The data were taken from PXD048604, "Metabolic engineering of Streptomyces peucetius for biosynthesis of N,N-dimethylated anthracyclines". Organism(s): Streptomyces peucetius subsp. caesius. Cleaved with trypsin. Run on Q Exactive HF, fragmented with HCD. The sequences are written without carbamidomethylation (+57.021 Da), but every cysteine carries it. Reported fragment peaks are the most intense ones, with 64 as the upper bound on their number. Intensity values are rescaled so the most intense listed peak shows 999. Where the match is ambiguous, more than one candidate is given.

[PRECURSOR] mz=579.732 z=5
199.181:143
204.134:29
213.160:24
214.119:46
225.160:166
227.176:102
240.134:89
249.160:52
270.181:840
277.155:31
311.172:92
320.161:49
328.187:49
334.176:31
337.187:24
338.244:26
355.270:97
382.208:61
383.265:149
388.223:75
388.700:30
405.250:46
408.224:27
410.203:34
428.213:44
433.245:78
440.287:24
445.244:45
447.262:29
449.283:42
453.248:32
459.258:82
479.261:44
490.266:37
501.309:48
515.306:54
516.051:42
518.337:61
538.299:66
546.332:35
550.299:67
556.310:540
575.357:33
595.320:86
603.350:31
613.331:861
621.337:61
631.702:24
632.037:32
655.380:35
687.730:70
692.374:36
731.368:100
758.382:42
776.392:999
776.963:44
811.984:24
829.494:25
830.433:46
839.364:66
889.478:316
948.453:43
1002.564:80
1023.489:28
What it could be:
* AAAPAPAAAAAPAAAQAPKLEVSPLRGQTVK, 90%
Calculated monoisotopic mass: 2893.6138 Da | Explained intensity: 9% | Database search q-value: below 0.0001 | Source protein: Dihydrolipoamide acetyltransferase component of pyruvate dehydrogenase complex (sucB, A0ABY6I6W8) | Location: 344-374 | Protein's organism: Streptomyces peucetius | Observed mass: 2893.624 Da | Order not fixed by the main ion series: A14-Q16, A17-K31
Peak assignments: 311.172 [b4] | 687.730 [y20^3] | 550.299 [b7] | 382.208 [b5] | 621.337 [b8] | 214.119 [b3] | 479.261 [b6] | 692.374 [b9] | 655.380 [y19^3] | 632.037 [y18^3 isotope] | 631.702 [y18^3] | 811.984 [y15^2]